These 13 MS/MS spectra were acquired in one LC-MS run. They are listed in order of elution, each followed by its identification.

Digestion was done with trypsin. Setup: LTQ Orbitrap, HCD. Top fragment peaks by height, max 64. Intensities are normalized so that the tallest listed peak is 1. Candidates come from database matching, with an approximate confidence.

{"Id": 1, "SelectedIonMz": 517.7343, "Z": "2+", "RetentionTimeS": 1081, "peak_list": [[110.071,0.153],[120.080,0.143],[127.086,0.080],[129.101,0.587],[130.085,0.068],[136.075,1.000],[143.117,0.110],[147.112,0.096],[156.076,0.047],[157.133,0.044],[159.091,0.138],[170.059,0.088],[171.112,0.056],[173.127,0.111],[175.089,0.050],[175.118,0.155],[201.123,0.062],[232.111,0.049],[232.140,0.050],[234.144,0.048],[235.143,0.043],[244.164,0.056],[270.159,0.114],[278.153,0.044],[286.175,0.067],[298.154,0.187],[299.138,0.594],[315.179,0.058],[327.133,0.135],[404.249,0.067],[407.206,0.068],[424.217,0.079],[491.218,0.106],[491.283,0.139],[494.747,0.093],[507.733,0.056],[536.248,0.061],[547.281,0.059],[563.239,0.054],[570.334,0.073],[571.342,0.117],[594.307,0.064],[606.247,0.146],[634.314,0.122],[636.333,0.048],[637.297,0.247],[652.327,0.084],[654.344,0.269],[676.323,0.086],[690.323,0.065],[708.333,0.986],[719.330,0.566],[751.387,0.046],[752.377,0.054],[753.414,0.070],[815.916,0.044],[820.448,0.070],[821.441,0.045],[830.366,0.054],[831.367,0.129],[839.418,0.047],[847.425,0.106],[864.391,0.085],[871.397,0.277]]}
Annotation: 175.118 is y1 +R, 407.206 is y3 +TM, 536.248 is y4 +E, 637.297 is y5 +T, 708.333 is y6 +A, 871.397 is y7 +Y, 327.133 is b2 +YY, 690.323 is y6-H2O, 299.138 is a2, 136.075 is immonium Y
Matches:
1. YYATETMR (0.99)

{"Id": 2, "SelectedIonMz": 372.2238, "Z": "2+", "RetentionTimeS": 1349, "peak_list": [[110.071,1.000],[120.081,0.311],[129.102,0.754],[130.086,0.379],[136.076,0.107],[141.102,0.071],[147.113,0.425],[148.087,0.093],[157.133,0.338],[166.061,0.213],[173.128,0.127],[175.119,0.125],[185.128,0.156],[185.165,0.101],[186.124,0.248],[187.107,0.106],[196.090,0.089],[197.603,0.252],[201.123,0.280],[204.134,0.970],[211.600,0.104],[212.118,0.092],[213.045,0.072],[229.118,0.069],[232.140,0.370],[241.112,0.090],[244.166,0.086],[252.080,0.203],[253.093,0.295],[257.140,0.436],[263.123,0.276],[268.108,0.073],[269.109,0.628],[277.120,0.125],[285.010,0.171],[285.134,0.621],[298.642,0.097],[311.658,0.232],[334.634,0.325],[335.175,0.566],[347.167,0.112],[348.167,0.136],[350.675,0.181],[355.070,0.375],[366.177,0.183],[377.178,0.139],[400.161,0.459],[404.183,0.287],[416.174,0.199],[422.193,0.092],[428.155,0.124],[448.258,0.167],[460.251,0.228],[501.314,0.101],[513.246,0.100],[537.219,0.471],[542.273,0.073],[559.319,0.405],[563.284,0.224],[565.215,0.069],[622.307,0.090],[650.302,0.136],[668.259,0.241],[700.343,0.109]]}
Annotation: 175.119 is y1 +R, 232.140 is y2 +G, 347.167 is y3 +D, 460.251 is y4 +L, 559.319 is y5 +V, 185.128 is b2 +AL, 157.133 is a2
Matches:
1. ALVLDGR (0.90)

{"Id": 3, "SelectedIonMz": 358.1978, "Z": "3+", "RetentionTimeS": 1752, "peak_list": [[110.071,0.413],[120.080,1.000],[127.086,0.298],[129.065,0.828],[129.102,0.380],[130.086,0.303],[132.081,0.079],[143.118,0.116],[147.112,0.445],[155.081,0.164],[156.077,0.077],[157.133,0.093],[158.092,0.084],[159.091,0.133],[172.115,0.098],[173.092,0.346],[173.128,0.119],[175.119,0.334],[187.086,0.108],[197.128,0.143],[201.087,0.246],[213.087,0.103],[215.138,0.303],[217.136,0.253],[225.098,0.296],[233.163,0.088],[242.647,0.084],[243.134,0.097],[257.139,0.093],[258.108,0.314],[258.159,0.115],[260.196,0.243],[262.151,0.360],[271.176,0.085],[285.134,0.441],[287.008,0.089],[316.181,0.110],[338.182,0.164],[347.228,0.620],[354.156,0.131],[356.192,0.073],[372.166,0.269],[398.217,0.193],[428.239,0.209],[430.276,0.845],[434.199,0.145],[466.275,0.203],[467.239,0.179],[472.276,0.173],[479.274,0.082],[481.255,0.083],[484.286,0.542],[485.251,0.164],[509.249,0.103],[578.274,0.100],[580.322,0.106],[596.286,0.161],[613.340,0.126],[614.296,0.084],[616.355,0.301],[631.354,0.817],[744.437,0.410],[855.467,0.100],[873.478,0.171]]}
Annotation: 147.112 is y1 +K, 260.196 is y2 +L, 347.228 is y3 +S, 484.286 is y4 +H, 242.647 is y4²⁺, 631.354 is y5 +F, 316.181 is y5²⁺, 744.437 is y6 +I, 873.478 is y7 +E, 129.065 is b2 +AG, 129.102 is y1-H2O, 130.086 is y1-NH3, 466.275 is y4-H2O, 613.340 is y5-H2O, 855.467 is y7-H2O, 428.239 is y7-H2O²⁺, 173.092 is int AE-CO, 201.087 is int AE, 215.138 is int EI-CO, 225.098 is int HS, 243.134 is int EI, 257.139 is int FH-CO, 258.108 is int GAE, 285.134 is int FH, 338.182 is int HSL, 354.156 is int FHS-H2O, 372.166 is int FHS, 398.217 is int IFH, 485.251 is int IFHS, 110.071 is immonium H, 120.080 is immonium F
Matches:
1. AGAEIFHSLK (0.99)

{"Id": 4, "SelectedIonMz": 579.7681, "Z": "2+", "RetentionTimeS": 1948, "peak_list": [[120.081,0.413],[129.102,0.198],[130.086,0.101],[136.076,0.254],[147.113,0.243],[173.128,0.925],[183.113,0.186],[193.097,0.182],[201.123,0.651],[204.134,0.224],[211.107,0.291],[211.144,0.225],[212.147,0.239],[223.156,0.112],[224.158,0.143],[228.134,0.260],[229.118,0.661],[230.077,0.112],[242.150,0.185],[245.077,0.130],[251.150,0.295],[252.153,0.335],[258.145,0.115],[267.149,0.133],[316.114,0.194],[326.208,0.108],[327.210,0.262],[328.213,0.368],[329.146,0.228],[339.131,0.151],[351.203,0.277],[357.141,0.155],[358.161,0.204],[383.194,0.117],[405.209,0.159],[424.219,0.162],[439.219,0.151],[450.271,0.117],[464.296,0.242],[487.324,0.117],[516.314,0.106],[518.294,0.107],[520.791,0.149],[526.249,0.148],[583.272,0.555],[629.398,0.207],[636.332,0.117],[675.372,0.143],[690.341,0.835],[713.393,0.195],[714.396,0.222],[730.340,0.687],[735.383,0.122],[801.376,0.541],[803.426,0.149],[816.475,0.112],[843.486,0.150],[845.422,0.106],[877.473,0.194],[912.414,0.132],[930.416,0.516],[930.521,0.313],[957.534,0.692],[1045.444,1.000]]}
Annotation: 147.113 is y1 +K, 439.219 is y3 +YE, 526.249 is y4 +S, 583.272 is y5 +G, 730.340 is y6 +F, 801.376 is y7 +A, 930.416 is y8 +E, 1045.444 is y9 +D, 229.118 is b2 +ID, 358.161 is b3 +E, 129.102 is y1-H2O, 130.086 is y1-NH3, 258.145 is y2-H2O, 912.414 is y8-H2O, 211.107 is b2-H2O, 201.123 is a2, 316.114 is int DEA, 120.081 is immonium F, 136.076 is immonium Y
Matches:
1. IDEAFGSYEK (0.99)

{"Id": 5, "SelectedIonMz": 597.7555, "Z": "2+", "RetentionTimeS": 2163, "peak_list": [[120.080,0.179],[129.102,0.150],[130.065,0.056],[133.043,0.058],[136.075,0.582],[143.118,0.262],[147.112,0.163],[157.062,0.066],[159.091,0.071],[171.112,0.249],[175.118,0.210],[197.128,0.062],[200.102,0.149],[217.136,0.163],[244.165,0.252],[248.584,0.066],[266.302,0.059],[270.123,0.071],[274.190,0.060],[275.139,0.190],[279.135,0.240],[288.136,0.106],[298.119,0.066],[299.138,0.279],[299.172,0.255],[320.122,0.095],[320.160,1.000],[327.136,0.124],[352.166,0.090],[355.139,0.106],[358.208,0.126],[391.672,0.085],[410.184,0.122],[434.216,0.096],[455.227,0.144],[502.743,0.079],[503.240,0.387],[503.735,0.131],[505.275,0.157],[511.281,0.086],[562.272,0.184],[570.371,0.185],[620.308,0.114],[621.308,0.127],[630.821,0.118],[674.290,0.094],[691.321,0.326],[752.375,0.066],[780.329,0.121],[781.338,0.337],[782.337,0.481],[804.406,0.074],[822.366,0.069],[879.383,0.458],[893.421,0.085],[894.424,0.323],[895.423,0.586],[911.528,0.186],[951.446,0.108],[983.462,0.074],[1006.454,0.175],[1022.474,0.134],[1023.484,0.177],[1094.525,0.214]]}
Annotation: 175.118 is y1 +R, 274.190 is y2 +V, 434.216 is y3 +C[Carbamidomethyl], 562.272 is y4 +Q, 691.321 is y5 +E, 822.366 is y6 +M, 879.383 is y7 +G, 674.290 is y5-NH3, 298.119 is b2-H2O, 355.139 is b3-H2O, 288.136 is a2, 133.043 is immonium C(cam), 159.091 is immonium W
Matches:
1. EWGMEQC[Carbamidomethyl]VR (0.99)
Further peaks fit a co-eluting peptide: VAQLC[Carbamidomethyl]DFNPK (2+, m/z 596.30): 147.112 is y1, 171.112 is b2, 244.165 is y2, 299.172 is b3, 358.208 is y3, 505.275 is y4, 620.308 is y5, 893.421 is y7

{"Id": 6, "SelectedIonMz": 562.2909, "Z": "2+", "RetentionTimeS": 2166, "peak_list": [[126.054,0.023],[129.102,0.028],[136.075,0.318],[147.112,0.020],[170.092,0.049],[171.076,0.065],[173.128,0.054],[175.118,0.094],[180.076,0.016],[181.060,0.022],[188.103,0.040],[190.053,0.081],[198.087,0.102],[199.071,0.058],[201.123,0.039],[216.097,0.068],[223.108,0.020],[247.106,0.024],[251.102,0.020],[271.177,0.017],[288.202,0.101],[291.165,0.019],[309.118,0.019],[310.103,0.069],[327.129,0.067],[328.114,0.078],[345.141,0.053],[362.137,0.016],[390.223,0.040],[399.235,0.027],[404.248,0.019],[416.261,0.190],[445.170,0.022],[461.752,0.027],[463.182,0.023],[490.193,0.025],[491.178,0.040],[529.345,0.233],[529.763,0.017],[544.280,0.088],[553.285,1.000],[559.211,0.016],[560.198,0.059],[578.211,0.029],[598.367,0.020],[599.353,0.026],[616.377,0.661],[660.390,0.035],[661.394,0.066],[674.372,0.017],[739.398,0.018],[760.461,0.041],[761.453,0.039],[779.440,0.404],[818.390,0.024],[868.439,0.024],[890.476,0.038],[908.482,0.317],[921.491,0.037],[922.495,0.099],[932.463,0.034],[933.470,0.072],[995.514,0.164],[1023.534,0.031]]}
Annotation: 175.118 is y1 +R, 288.202 is y2 +L, 416.261 is y3 +Q, 529.345 is y4 +L, 616.377 is y5 +S, 779.440 is y6 +Y, 390.223 is y6²⁺, 908.482 is y7 +E, 995.514 is y8 +S, 216.097 is b2 +QS, 345.141 is b3 +E, 271.177 is y2-NH3, 399.235 is y3-NH3, 598.367 is y5-H2O, 599.353 is y5-NH3, 890.476 is y7-H2O, 198.087 is b2-H2O, 199.071 is b2-NH3, 327.129 is b3-H2O, 328.114 is b3-NH3, 490.193 is b4-H2O, 491.178 is b4-NH3, 578.211 is b5-NH3, 188.103 is a2, 553.285 is precursor-H2O²⁺, 173.128 is int SL-CO, 201.123 is int SL, 223.108 is int YS-CO, 251.102 is int YS, 136.075 is immonium Y
Matches:
1. QSEYSLQLR (0.99)

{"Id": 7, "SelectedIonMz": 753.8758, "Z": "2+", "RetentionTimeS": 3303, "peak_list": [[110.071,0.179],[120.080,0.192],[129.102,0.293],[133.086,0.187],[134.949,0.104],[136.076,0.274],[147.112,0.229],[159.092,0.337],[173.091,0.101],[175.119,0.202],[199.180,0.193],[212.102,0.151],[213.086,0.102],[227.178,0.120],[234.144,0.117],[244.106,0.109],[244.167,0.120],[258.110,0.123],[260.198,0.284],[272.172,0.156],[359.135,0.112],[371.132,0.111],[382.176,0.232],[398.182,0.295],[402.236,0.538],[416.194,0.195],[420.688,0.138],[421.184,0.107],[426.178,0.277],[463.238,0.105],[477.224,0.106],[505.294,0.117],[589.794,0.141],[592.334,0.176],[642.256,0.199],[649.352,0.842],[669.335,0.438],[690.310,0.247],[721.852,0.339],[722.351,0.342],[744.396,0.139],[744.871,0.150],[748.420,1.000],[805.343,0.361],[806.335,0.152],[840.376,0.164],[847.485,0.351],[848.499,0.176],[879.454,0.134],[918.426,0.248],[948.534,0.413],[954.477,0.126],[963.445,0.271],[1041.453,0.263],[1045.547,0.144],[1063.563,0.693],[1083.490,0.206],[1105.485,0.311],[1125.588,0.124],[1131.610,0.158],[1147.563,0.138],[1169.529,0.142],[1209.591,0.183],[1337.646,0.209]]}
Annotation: 147.112 is y1 +K, 260.198 is y2 +I, 505.294 is y5 +SGT, 592.334 is y6 +S, 649.352 is y7 +G, 748.420 is y8 +V, 847.485 is y9 +V, 948.534 is y10 +T, 1063.563 is y11 +D, 258.110 is b3 +AEG, 129.102 is y1-H2O, 1045.547 is y11-H2O, 426.178 is b4-H2O, 642.256 is b6-H2O, 840.376 is b8-H2O, 173.091 is a2, 744.871 is precursor-H2O²⁺, 359.135 is int GWD, 159.092 is immonium W
Matches:
1. AEGWDTVVGSSGTIK (0.99)

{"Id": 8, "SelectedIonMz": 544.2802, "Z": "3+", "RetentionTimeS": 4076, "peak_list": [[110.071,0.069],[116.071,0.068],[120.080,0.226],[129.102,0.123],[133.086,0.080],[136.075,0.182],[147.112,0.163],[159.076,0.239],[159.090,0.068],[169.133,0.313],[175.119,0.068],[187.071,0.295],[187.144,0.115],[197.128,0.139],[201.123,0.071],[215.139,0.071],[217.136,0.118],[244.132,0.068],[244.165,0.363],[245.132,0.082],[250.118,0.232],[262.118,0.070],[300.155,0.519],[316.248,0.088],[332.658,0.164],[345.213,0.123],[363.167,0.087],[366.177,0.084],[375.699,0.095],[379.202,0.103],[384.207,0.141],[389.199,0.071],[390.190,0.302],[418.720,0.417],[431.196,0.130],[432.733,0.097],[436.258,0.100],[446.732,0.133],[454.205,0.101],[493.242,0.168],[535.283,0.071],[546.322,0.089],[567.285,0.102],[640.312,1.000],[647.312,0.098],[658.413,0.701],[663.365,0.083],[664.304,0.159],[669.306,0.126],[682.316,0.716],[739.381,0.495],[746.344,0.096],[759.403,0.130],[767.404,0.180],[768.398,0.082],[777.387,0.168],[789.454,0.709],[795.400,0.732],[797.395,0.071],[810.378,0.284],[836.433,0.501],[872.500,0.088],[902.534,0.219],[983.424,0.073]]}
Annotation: 147.112 is y1 +K, 379.202 is y3 +TM, 493.242 is y4 +N, 640.312 is y5 +F, 739.381 is y6 +V, 836.433 is y7 +P, 418.720 is y7²⁺, 454.205 is b5, 567.285 is b6 +L, 682.316 is b7 +D, 795.400 is b8 +L, 446.732 is b9²⁺ +P, 129.102 is y1-H2O, 664.304 is b7-H2O, 332.658 is b7-H2O²⁺, 777.387 is b8-H2O, 389.199 is b8-H2O²⁺, 767.404 is a8, 159.076 is int GT, 169.133 is int PV-CO, 197.128 is int PV, 262.118 is int FN, 363.167 is int FNT, 366.177 is int HLD, 110.071 is immonium H, 120.080 is immonium F
Matches:
1. GGTTHLDLPVFNTMK (0.99)
Further peaks fit a co-eluting peptide: DALMISLTPK (2+, m/z 544.81): 187.071 is b2, 244.165 is y2, 300.155 is b3, 345.213 is y3, 431.196 is b4, 658.413 is y6, 789.454 is y7, 902.534 is y8

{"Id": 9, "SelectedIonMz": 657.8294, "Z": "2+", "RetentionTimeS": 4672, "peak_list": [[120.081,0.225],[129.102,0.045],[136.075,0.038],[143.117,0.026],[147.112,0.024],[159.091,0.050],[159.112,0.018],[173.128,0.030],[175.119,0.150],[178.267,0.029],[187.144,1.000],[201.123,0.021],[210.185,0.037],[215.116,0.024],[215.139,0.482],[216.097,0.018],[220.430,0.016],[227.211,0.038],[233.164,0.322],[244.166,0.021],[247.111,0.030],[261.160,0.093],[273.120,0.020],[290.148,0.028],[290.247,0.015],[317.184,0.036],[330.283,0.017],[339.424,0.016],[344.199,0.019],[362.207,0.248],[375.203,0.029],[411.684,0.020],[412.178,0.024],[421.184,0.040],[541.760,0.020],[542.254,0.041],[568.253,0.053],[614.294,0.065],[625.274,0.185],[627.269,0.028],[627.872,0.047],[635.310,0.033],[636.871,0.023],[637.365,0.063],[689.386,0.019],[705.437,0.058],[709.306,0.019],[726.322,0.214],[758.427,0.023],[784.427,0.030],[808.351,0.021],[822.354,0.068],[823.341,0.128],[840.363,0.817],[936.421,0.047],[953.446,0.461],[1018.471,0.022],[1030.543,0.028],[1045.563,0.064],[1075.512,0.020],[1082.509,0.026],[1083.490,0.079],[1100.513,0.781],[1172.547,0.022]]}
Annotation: 175.119 is y1 +R, 290.148 is y2 +D, 421.184 is y3 +M, 568.253 is y4 +F, 625.274 is y5 +G, 726.322 is y6 +T, 840.363 is y7 +N, 953.446 is y8 +I, 1100.513 is y9 +F, 215.139 is b2 +TI, 362.207 is b3 +F, 273.120 is y2-NH3, 822.354 is y7-H2O, 823.341 is y7-NH3, 411.684 is y7-H2O²⁺, 936.421 is y8-NH3, 1082.509 is y9-H2O, 1083.490 is y9-NH3, 541.760 is y9-H2O²⁺, 542.254 is y9-NH3²⁺, 344.199 is b3-H2O, 187.144 is a2, 216.097 is int NT, 233.164 is int IF-CO, 261.160 is int IF, 375.203 is int FIN, 120.081 is immonium F
Matches:
1. TIFINTGFMDR (0.99)

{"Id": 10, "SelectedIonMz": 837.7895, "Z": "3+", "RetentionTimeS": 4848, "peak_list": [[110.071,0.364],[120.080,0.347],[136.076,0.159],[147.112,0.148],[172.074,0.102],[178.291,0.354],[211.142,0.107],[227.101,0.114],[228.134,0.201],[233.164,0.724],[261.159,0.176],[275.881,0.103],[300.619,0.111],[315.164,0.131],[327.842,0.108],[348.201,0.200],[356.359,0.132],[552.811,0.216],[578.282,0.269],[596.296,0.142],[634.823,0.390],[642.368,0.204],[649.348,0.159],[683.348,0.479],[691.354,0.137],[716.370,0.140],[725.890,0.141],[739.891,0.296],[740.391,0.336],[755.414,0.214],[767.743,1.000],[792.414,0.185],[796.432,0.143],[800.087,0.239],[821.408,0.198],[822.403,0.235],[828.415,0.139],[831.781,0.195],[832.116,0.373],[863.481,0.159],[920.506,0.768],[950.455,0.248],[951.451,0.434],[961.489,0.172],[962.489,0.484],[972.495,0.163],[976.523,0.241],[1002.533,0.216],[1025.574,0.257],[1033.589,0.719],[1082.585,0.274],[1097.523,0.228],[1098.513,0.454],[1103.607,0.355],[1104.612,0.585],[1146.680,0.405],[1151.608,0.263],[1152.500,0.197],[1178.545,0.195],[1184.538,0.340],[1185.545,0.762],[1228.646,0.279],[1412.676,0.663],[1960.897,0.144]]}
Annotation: 147.112 is y1 +K, 649.348 is y7, 863.481 is y9 +TL, 920.506 is y10 +G, 1033.589 is y11 +I, 1146.680 is y12 +L, 642.368 is y13²⁺ +H, 755.414 is y15²⁺ +PE, 1025.574 is y20²⁺, 1082.585 is y21²⁺ +N, 767.743 is y22³⁺ +H, 211.142 is b2 +LP, 348.201 is b3 +H, 1002.533 is b9, 1228.646 is b11 +PE, 683.348 is b12²⁺ +H, 739.891 is b13²⁺ +L, 796.432 is b14²⁺ +I, 831.781 is precursor-H2O³⁺, 832.116 is precursor-NH3³⁺, 110.071 is immonium H, 740.391 is b13²⁺ 13C
Matches:
1. LPHNVEVVNPEHLIGTLSASGSIK (0.90)

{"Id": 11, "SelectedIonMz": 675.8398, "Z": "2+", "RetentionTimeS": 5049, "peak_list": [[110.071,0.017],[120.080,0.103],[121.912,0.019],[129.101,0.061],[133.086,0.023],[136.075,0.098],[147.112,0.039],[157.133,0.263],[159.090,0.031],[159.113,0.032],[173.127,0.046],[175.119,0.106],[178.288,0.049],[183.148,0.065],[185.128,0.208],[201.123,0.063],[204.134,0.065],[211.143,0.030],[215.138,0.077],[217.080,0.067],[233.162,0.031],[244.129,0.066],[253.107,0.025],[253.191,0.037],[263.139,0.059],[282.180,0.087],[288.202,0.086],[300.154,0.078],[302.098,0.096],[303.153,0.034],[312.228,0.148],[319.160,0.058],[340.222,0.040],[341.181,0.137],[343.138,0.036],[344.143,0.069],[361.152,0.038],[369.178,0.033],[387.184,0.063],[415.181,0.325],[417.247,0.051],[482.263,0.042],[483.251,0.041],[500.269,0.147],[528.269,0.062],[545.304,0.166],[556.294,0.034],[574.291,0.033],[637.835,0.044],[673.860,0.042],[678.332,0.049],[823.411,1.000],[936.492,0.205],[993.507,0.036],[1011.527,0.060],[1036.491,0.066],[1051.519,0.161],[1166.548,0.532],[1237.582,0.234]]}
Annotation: 175.119 is y1 +R, 288.202 is y2 +L, 417.247 is y3 +E, 545.304 is y4 +Q, 823.411 is y6 +FM, 936.492 is y7 +I, 1051.519 is y8 +D, 1166.548 is y9 +D, 1237.582 is y10 +A, 185.128 is b2 +LA, 300.154 is b3 +D, 415.181 is b4 +D, 528.269 is b5 +I, 157.133 is a2, 387.184 is a4, 500.269 is a5, 302.098 is int ADD, 344.143 is int DDI, 120.080 is immonium F
Matches:
1. LADDIFMQELR (0.99)

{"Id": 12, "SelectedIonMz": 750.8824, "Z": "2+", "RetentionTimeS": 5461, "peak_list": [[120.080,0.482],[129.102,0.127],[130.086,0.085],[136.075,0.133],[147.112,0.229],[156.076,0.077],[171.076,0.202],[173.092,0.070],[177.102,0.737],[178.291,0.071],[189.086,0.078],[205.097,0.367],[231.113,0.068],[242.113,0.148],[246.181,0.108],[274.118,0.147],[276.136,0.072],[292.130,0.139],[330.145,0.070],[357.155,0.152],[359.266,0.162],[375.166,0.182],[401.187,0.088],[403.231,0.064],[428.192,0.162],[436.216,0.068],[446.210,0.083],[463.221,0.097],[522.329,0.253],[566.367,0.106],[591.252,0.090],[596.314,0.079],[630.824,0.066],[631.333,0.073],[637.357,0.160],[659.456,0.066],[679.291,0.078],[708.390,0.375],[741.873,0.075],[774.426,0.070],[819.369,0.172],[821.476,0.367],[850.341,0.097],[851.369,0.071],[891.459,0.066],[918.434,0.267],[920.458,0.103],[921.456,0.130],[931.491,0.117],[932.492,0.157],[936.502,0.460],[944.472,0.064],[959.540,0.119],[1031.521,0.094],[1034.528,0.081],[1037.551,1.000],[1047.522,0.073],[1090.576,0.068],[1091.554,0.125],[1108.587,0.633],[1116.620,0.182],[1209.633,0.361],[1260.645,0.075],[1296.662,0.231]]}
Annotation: 147.112 is y1 +K, 246.181 is y2 +V, 359.266 is y3 +L, 522.329 is y4 +Y, 637.357 is y5 +D, 708.390 is y6 +A, 821.476 is y7 +L, 936.502 is y8 +D, 1037.551 is y9 +T, 1108.587 is y10 +A, 1209.633 is y11 +T, 1296.662 is y12 +S, 205.097 is b2 +GF, 292.130 is b3 +S, 129.102 is y1-H2O, 130.086 is y1-NH3, 1090.576 is y10-H2O, 1091.554 is y10-NH3, 596.314 is y11-H2O²⁺, 274.118 is b3-H2O, 375.166 is b4-H2O, 177.102 is a2, 741.873 is precursor-H2O²⁺, 171.076 is int ST-H2O, 173.092 is int TA, 189.086 is int ST, 463.221 is int LADY, 120.080 is immonium F, 136.075 is immonium Y
Matches:
1. GFSTATDLADYLVK (0.99)

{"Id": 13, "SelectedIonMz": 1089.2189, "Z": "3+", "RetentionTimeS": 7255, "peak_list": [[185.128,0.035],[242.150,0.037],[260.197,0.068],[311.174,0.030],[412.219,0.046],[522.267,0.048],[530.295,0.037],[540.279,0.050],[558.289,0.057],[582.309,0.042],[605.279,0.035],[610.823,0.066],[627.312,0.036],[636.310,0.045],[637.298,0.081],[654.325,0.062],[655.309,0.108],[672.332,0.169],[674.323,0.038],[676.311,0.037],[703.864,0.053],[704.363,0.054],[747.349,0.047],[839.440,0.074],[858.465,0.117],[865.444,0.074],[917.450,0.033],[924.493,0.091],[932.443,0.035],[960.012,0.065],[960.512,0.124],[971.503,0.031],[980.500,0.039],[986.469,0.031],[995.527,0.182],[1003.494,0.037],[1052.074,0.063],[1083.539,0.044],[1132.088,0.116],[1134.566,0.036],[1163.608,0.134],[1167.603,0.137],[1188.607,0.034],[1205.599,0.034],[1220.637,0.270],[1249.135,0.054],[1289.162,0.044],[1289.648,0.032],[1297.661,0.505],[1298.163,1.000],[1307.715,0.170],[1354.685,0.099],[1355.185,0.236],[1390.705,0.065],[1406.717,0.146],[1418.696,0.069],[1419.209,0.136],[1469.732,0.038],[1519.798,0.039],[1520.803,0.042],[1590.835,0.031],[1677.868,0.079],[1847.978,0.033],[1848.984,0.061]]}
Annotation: 260.197 is y2 +LK, 858.465 is y9, 995.527 is y10 +H, 1163.608 is y12 +PA, 582.309 is y12²⁺, 1220.637 is y13 +G, 610.823 is y13²⁺, 1406.717 is y14 +W, 703.864 is y14²⁺, 1519.798 is y15 +L, 1590.835 is y16 +A, 1677.868 is y17 +S, 839.440 is y17²⁺, 1847.978 is y19 +GI, 924.493 is y19²⁺, 960.012 is y20²⁺ +A, 1052.074 is y22²⁺ +IA, 1132.088 is y23²⁺ +C[Carbamidomethyl], 1167.603 is y24²⁺ +A, 1249.135 is y25²⁺ +Y, 1297.661 is y26²⁺ +P, 1354.685 is y27²⁺ +N, 185.128 is b2 +LA, 242.150 is b3 +G, 558.289 is b7, 672.332 is b8 +N, 932.443 is b10 +PY, 311.174 is b4-H2O, 412.219 is b5-H2O, 540.279 is b7-H2O, 654.325 is b8-H2O, 655.309 is b8-NH3, 530.295 is a7, 1083.539 is precursor-NH3³⁺, 605.279 is int PYAC[Carbamidomethyl]I, 676.311 is int PYAC[Carbamidomethyl]IA, 704.363 is y14²⁺ 13C, 960.512 is y20²⁺ 13C, 1298.163 is y26²⁺ 13C, 1355.185 is y27²⁺ 13C, 1520.803 is y15 13C, 1848.984 is y19 13C
Matches:
1. LAGSTGANPYAC[Carbamidomethyl]IAAGISALWGPAHGGANEAVLK (0.99)